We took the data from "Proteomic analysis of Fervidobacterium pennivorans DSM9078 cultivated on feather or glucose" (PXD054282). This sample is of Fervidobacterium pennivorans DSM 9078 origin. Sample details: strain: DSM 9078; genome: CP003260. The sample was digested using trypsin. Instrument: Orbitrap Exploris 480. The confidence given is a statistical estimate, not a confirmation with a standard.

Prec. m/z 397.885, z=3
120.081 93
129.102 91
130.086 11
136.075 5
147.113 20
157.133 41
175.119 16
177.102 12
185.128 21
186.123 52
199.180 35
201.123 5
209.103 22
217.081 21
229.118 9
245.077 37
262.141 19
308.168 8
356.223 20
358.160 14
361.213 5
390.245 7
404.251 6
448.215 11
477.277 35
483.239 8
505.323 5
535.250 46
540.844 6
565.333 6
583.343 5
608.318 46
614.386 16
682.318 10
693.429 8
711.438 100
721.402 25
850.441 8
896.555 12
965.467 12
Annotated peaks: y1 = 175.119, a2 = 199.180, internal-IDE = 358.160, y3 = 390.245, y4 = 477.277, y8^2 = 483.239, y5 = 608.318, y6 = 721.402, y7 = 850.441, y8 = 965.467
Assignment: LIDELMSSKR
Confidence: 0.99
Chemical formula: C50H90N14O17S; Matched intensity: 22%; Backbone bonds with an ion: 7 of 9; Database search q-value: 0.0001; Protein's organism: Fervidobacterium pennivorans; Neutral mass: 1190.633 Da
Likely co-fragmented peptide: IALGKPPIGTVK (3+, m/z 398.59): y1 = 147.113, b2 = 185.128, y4 = 404.251, y6 = 614.386, y7 = 711.438, y9 = 896.555